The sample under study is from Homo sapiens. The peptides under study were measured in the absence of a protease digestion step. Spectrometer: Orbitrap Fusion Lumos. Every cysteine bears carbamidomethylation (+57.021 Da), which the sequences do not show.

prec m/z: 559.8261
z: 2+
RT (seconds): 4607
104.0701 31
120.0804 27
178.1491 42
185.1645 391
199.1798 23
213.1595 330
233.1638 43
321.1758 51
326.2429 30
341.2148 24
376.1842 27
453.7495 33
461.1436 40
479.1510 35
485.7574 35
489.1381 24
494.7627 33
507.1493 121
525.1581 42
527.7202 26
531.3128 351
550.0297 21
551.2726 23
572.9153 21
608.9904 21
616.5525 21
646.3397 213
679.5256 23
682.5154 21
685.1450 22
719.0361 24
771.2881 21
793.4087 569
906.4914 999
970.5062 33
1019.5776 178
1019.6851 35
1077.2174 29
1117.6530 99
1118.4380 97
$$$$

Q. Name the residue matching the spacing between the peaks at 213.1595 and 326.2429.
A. For a gap of 113.0834, the match is leucine or isoleucine (L/I), with residue mass 113.0841.

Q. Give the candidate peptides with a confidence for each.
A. VLLFDPISSK
Posterior probability: 99%

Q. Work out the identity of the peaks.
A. 120.0804 imm F | 185.1645 a2+ | 213.1595 b2+ | 321.1758 y3+ | 326.2429 b3+ | 376.1842 internal-LFD | 453.7495 y8++ | 531.3128 y5+ | 646.3397 y6+ | 793.4087 y7+ | 906.4914 y8+ | 1019.5776 y9+

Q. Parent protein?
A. DDB1- and CUL4-associated factor 10 (DCAF10, Q5QP82), residues 192 to 201.

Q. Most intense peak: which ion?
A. Identity of m/z 906.4914: y8+ - the last 8 residues (LFDPISSK), charge 1+.

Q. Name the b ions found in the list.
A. b2 and b3.